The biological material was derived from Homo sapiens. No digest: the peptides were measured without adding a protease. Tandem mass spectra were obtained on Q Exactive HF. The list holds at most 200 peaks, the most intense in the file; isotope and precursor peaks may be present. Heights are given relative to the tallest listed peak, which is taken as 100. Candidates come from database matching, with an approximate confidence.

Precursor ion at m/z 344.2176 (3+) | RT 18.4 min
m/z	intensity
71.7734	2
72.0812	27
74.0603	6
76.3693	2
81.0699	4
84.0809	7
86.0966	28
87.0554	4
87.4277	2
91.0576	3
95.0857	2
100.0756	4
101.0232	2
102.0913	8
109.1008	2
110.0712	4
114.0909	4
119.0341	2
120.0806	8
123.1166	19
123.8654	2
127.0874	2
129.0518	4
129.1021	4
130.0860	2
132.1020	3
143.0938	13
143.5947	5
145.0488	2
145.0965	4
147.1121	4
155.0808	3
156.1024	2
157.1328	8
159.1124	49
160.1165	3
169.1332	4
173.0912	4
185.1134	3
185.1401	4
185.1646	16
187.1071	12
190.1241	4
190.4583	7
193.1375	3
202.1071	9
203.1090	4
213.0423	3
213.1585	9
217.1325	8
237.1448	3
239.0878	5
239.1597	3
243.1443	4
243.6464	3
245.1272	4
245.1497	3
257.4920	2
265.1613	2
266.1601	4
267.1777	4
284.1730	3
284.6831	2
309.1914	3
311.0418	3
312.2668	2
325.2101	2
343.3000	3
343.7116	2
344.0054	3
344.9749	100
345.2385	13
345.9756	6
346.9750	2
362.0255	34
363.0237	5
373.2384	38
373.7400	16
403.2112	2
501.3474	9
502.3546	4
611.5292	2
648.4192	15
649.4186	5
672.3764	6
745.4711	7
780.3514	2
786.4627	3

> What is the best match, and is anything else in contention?
SVVPFVRVK [98%]

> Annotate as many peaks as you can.
147.1121 [y1], 74.0603 [y1++], 501.3474 [y4], 648.4192 [y5], 745.4711 [y6], 373.2384 [y6++], 187.1071 [b2], 129.1021 [y1-H2O], 130.0860 [y1-NH3], 159.1124 [a2], 72.0812 [immonium V], 84.0809 [immonium K-NH3], 120.0806 [immonium F], 160.1165 [a2 iso1], 373.7400 [y6++ iso1], 502.3546 [y4 iso1], 649.4186 [y5 iso1]

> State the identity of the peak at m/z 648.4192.
mz=648.4192; ion=y5; description=the last 5 residues (FVRVK), charge 1+

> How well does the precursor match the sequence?
Calculation gives m/z 344.2184, hence an error of -2.4 ppm.